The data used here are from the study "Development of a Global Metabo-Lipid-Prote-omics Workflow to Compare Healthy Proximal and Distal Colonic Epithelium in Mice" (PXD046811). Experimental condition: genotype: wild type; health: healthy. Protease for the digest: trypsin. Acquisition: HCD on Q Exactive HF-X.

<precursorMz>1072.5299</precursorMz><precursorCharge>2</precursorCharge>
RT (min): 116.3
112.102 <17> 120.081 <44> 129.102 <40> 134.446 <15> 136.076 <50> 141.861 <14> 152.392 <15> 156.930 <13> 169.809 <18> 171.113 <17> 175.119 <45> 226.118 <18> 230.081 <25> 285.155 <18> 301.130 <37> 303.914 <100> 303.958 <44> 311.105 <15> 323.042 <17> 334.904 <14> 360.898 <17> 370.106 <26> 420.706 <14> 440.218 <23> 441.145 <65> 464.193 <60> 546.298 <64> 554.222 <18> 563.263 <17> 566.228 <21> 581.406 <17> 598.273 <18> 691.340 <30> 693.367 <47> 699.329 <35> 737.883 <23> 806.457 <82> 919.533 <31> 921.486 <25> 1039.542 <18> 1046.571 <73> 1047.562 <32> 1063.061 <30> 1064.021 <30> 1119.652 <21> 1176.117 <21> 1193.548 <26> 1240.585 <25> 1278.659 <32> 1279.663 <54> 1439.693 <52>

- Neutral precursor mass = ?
  Using (m/z − 1.00728) × 2, the mass is 2143.045 Da.

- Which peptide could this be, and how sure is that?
  LGVQC(+57.02)FC(+57.02)C(+57.02)SLILFGNSLR (0.99)

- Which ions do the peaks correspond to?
  120.081 imm F; 171.113 b2; 175.119 y1; 285.155 internal GVQ; 546.298 y5; 693.367 y6; 806.457 y7; 919.533 y8; 1064.021 prec-NH3²⁺; 1119.652 y10; 1439.693 y12

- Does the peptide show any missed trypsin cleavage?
  Zero.

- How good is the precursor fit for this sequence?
  By calculation the m/z is 1072.5261, which means an error of +3.5 ppm.